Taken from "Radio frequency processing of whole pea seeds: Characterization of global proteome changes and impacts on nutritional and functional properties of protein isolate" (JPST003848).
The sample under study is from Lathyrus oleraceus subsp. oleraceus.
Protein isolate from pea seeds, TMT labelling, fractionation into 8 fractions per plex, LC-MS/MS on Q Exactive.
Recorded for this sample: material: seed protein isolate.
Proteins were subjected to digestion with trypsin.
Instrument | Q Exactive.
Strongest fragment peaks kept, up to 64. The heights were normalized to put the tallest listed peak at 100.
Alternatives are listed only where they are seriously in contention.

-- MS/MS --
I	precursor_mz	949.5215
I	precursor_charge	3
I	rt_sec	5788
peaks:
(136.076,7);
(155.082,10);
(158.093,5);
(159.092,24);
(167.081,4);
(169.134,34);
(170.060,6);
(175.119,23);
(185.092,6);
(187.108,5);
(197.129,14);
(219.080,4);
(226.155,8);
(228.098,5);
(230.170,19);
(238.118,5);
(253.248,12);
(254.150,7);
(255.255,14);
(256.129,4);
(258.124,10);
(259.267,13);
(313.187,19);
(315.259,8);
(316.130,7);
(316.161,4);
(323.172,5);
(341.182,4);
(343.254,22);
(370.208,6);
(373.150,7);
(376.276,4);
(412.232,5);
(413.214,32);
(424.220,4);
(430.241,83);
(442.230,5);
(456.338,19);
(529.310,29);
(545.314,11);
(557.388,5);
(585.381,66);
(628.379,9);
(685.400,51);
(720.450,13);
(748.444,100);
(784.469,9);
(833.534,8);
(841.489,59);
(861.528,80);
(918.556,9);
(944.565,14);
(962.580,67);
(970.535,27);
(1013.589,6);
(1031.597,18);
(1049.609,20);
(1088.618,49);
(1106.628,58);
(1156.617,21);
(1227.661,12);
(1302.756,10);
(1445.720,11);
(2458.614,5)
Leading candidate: [TMT6plex]-LIEYITSGPVVSMAWEGVGVVPSAR, probability 0.99
Theoretical neutral mass: 2845.5251 Da | Intensity explained: 90% | Backbone bonds with an ion: 19 of 24 | Protein: Nucleoside diphosphate kinase 2, chloroplastic (NDPK2, P47923) | Location: 142-166 | Measured neutral mass: 2845.543 Da | Order taken from the database: P9-V10, S12-A14, P22-A24
Peak identities:
748.44 b4
430.24 y4
861.53 b5
962.58 b6
585.38 b3
841.49 y9
1106.63 b8
685.40 y7
1088.62 b8-H2O
169.13 internal PV-CO
413.21 y4-NH3
529.31 y5
970.54 y10
159.09 imm(W)
175.12 y1
343.25 b1
1156.62 y11
1049.61 b7
456.34 b2
230.17 intact tag
313.19 internal GVGV
1031.60 b7-H2O
944.57 b6-H2O
197.13 internal PV
720.45 a4
1445.72 y14
155.08 internal GP
1302.76 b10
258.12 internal AW
628.38 y6
784.47 y8
833.53 a5
315.26 a1
136.08 imm(Y)
254.15 internal GPV
316.13 internal WE
373.15 internal WEG
185.09 internal PS
238.12 internal PSA-H2O
412.23 y4-H2O
158.09 y1-NH3
187.11 internal VS
557.39 a3
316.16 y3-NH3
219.08 internal SM
341.18 internal SGPV
167.08 internal PS-H2O
256.13 internal PSA